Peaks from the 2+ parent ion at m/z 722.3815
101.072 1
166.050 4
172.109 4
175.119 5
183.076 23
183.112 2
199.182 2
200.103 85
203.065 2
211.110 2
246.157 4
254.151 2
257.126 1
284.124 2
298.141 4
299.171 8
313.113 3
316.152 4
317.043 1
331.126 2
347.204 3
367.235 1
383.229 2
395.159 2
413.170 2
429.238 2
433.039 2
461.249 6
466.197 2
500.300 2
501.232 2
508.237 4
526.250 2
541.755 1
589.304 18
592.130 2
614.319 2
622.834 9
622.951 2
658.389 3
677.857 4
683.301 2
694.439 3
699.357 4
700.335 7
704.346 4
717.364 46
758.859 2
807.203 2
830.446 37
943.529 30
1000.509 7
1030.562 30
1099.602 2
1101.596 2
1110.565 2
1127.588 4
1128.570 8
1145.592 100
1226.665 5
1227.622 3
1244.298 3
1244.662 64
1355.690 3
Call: AQVN[Deamidated]SLIQQNTAR, probability 0.99
Modifications: deamidation on N4
Mass error: +0.5 ppm
Matched intensity: 88%
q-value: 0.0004
Species: Saccharomyces cerevisiae
Neutral mass: 1442.748 Da
Order taken from the database: A1-Q2
Assignments: 175.119 [y1], 246.157 [y2], 347.204 [y3], 461.249 [y4], 589.304 [y5], 717.364 [y6], 830.446 [y7], 943.529 [y8], 1030.562 [y9], 1145.592 [y10], 1244.662 [y11], 622.834 [y11²⁺], 200.103 [b2], 299.171 [b3], 501.232 [b5], 614.319 [b6], 699.357 [y6-H2O], 700.335 [y6-NH3], 1127.588 [y10-H2O], 1128.570 [y10-NH3], 1226.665 [y11-H2O], 1227.622 [y11-NH3], 1355.690 [y12-NH3], 677.857 [y12-H2O²⁺], 183.076 [b2-NH3], 172.109 [a2], 203.065 [int N[Deamidated]S], 257.126 [int QQ], 298.141 [int N[Deamidated]SL-H2O], 316.152 [int N[Deamidated]SL], 429.238 [int N[Deamidated]SLI], 101.072 [immonium Q]

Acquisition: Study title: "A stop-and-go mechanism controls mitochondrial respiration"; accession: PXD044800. Sample source (organism): Saccharomyces cerevisiae. Recorded for this sample: material: mitochondria. Protein digestion was performed with trypsin. These spectra were measured on Orbitrap Exploris 480.